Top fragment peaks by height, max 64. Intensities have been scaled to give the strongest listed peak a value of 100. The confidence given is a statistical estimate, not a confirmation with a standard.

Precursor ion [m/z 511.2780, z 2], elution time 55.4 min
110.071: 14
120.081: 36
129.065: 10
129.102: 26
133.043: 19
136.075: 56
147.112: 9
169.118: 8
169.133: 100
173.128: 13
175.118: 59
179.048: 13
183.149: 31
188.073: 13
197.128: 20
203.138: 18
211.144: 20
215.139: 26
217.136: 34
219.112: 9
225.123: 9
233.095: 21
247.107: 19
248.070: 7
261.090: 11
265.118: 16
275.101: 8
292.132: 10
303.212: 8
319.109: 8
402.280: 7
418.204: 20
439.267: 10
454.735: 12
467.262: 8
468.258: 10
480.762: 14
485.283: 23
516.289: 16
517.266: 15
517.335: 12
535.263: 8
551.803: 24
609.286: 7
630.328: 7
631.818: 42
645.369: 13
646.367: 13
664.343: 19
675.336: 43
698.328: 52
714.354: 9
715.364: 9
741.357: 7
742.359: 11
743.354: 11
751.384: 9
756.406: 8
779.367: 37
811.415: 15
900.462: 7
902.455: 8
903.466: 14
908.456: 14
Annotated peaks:
y1 175.118
y4 535.263
y5 698.328
y6 811.415
y7 908.456
y7^2+ 454.735
b2 211.144
a2 183.149
imm C(cam) 133.043
imm Y 136.075
Peptide matches: {"IPIYVTC(+57.02)R": 0.98}
Mods: carbamidomethylation on C7
Formula: C46H76N12O12S
Theoretical neutral mass: 1020.5426 Da
Precursor error: -1.2 ppm
Intensity explained: 24%
Observed mass: 1020.541 Da
Residues the ladder does not order: V5-C7

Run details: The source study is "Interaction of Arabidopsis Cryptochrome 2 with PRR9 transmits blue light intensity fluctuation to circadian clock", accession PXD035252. Taxon: Arabidopsis thaliana. Sample details: genotype: PRR9:PRR9-GFP transgenic; material: seedlings; treatment: blue light 40 µmol m-2 s-1; time: 5 h blue light from ZT0 (ZT5); medium: MS medium with 3% sucrose; extract: GFP-Trap immunoprecipitation of PRR9-GFP, on-bead trypsin digest. Proteolysis: trypsin. Tandem mass spectra were obtained on Orbitrap Fusion Lumos by means of HCD fragmentation.